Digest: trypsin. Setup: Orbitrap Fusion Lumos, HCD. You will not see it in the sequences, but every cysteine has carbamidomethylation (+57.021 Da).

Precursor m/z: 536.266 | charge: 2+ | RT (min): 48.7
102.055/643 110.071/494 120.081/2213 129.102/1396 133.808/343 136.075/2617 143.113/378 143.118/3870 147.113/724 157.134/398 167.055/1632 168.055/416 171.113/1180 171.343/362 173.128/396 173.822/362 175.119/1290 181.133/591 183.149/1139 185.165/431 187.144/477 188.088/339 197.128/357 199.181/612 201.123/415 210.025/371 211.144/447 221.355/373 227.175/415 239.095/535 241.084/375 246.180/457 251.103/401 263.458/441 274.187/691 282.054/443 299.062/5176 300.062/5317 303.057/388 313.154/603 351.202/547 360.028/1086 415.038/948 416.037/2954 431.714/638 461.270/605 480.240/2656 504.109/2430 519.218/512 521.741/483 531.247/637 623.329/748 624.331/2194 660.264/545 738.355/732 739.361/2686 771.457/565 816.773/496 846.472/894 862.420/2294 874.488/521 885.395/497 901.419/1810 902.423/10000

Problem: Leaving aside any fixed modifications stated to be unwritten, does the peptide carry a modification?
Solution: No modifications to list.

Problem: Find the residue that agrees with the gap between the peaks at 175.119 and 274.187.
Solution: The residue matching the gap of 99.068 is valine (V), residue mass 99.068.

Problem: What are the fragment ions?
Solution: Y immonium (136.075) | a2+ (143.118) | b2+ (171.113) | y1+ (175.119) | y2+ (274.187) | y4+ (623.329) | y5+ (738.355) | y6+ (901.419)

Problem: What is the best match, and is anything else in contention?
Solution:
- AVYDYWVR [98%]

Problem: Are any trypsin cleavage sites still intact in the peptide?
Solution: Zero missed sites.

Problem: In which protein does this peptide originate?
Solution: Enhancer of polycomb homolog 2 (EPC2, Q52LR7), residues 173 to 180.

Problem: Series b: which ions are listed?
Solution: b2.